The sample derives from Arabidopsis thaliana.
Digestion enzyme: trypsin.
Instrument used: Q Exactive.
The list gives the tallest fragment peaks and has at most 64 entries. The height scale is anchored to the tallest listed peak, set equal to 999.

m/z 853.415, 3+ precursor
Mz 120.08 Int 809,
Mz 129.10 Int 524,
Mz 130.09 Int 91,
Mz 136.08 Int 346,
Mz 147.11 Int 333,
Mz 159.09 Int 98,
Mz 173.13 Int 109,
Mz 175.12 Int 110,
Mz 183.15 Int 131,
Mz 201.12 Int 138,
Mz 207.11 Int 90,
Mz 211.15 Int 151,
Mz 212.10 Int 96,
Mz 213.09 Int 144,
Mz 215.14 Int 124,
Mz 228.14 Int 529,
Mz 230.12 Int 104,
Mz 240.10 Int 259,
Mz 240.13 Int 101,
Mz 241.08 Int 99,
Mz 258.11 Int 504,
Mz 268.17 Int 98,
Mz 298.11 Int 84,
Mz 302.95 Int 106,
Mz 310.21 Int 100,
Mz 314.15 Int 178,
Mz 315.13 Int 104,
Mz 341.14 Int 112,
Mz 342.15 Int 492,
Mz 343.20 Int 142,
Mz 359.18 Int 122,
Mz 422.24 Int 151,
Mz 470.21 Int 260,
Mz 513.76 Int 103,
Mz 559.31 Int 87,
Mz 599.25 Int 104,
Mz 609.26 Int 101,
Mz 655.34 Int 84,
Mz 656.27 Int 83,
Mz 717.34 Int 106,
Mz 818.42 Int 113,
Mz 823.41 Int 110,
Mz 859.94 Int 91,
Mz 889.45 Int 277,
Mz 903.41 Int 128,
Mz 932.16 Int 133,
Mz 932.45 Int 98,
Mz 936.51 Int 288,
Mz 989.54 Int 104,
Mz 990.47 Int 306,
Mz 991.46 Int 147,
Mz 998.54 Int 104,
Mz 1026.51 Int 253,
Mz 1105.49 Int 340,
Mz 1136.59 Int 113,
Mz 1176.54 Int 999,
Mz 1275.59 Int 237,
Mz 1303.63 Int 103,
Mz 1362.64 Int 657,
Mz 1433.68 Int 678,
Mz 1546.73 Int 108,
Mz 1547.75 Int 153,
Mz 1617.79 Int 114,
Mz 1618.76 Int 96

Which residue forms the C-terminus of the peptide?
Residue: lysine (K).

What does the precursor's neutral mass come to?
2557.223 Da = 3 × (m/z − 1.00728).

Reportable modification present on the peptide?
Yes - cyclisation to pyroglutamate on the N-terminus.

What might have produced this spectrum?
(pyro)-QMVQEGALTALASVADSSQEHFQK (firm, 99%)

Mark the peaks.
147.11  y1
422.24  y3
559.31  y4
990.47  y8
1105.49  y9
1176.54  y10
1275.59  y11
1362.64  y12
1433.68  y13
717.34  y13^2
1546.73  y14
1617.79  y15
859.94  y16^2
342.15  b3
470.21  b4
599.25  b5
656.27  b6
129.10  y1-H2O
130.09  y1-NH3
314.15  a3
215.14  internal LT
228.14  internal VQ
230.12  internal QE-CO
240.10  internal QE-H2O
258.11  internal QE
315.13  internal QEG
343.20  internal GALT
359.18  internal MVQ
120.08  imm F
1547.75  y14 M+1

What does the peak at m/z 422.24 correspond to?
What appears at m/z 422.24 is y3, namely the last 3 residues (FQK), charge 1+.

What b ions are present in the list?
b3, b4, b5 and b6.